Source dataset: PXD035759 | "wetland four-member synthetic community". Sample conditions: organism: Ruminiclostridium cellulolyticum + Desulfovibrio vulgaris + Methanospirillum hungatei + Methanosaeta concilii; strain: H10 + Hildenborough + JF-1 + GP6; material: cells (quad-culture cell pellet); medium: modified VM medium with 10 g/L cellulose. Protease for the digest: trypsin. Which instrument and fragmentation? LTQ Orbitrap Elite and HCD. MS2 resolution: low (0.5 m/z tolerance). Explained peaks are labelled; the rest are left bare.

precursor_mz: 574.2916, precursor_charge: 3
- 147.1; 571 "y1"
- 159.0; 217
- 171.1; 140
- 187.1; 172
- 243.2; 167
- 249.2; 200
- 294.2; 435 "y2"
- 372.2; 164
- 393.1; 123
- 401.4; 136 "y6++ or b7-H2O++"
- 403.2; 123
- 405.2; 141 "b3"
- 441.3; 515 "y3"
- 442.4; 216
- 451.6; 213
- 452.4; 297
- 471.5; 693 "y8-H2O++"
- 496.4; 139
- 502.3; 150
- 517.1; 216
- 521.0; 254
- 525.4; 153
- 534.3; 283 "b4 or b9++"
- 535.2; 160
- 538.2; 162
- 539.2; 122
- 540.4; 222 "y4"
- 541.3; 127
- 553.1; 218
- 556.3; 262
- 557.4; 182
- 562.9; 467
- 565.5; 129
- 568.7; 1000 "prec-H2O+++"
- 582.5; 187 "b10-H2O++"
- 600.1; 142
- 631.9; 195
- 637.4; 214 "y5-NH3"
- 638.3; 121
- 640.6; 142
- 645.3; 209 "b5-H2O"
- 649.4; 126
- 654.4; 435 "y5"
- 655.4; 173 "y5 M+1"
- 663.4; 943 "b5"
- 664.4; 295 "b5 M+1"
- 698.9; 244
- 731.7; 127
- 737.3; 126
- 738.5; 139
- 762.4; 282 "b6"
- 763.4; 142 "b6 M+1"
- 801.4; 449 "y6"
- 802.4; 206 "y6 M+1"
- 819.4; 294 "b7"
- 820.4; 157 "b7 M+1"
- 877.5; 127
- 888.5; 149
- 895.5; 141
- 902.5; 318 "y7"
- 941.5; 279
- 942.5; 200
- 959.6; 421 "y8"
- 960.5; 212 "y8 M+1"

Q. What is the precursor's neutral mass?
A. Using (m/z − 1.00728) × 3, the mass is 1719.853 Da.

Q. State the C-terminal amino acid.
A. K, lysine.

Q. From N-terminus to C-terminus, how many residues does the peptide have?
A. Length: 14 residues.

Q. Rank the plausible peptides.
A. KYIEEVGTM(ox)NVFFK
How sure: 0.99
Runners-up: none found